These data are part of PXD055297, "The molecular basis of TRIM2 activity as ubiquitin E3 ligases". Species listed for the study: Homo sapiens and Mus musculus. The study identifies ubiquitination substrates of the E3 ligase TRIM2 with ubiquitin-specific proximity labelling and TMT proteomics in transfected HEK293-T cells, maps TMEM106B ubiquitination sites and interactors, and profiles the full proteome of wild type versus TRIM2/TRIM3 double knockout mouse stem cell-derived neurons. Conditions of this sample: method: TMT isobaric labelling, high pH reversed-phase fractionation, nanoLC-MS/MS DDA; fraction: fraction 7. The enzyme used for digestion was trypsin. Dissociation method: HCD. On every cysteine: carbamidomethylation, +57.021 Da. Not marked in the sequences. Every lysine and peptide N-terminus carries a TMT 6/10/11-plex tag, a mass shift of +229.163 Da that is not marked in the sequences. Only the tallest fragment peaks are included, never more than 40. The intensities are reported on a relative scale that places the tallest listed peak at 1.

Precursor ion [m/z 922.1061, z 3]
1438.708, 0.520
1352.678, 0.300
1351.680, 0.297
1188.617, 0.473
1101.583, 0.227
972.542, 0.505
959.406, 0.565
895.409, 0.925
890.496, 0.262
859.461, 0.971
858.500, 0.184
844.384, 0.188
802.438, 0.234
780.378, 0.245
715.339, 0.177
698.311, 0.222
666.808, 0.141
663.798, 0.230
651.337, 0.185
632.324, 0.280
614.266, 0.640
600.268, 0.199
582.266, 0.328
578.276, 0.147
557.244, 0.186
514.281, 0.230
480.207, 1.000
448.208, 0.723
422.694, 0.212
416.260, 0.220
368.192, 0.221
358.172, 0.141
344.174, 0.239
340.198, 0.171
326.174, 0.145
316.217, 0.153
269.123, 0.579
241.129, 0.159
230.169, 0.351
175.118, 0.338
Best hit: NM[Oxidation]SHEDPGNVSYSEIGGLSEQIR
Probability: 0.99
Not ruled out: -
Elemental formula: C112[13C]4H183N32[15N]O43S | Bonds covered: 15 of 22 | Protein: 26S proteasome regulatory subunit 10B (PSMC6, P62333) | Protein's organism: Homo sapiens | Measured neutral mass: 2763.296 Da | Termini: one end was not made by the enzyme
Assigned peaks: 175.118 y1 | 230.169 whole tag | 269.123 int PGN | 316.217 a1 | 358.172 b4++ | 368.192 int PGNV | 416.260 y3 | 422.694 b5++ | 480.207 b6++ | 514.281 b3-CH4SO | 557.244 b8++ | 578.276 b3 | 614.266 b9++ | 651.337 b4-CH4SO | 663.798 b10++ | 698.311 b4-NH3 | 715.339 b4 | 780.378 b5-CH4SO | 802.438 y7 | 844.384 b5 | 859.461 y8 | 895.409 b6-CH4SO | 959.406 b6 | 972.542 y9 | 1101.583 y10 | 1188.617 y11 | 1351.680 y12 | 1352.678 y12 iso1 | 1438.708 y13